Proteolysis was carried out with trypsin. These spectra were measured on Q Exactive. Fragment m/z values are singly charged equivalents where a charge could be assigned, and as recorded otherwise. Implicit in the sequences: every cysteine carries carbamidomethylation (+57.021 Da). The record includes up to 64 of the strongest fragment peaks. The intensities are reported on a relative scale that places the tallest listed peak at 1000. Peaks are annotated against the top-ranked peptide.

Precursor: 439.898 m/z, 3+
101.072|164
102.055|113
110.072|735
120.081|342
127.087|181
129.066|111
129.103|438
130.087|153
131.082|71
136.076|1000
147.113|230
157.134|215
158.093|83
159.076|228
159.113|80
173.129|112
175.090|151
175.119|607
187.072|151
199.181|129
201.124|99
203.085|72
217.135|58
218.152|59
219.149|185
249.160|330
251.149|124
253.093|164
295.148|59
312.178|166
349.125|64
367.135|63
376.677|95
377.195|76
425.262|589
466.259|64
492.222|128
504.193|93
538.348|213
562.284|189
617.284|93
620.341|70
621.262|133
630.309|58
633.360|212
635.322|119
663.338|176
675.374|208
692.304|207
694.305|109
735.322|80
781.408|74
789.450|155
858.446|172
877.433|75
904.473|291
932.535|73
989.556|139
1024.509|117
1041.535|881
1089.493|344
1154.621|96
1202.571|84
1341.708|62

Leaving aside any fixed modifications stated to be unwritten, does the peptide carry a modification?
No.

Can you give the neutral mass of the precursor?
M = (m/z − 1.00728) × 3 = 1316.672 Da.

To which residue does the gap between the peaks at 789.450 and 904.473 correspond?
The gap amounts to 115.023; the matching residue is aspartate (D) at residue mass 115.027.

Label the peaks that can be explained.
Imm-H 110.072, Imm-Y 136.076, y1-NH3 158.093, y1 175.119, a2 249.160, internal LH 251.149, internal HD 253.093, y2-NH3 295.148, y2 312.178, internal HDN 367.135, y3 425.262, internal HDNH 504.193, y4 538.348, y6 789.450, y7 904.473, y8-NH3 1024.509, y8 1041.535, y9 1154.621

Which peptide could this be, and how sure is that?
1) YLHDNHILHR, 0.99

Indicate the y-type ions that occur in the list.
y1, y2, y3, y4, y6, y7, y8 and y9.

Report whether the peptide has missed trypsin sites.
There are none.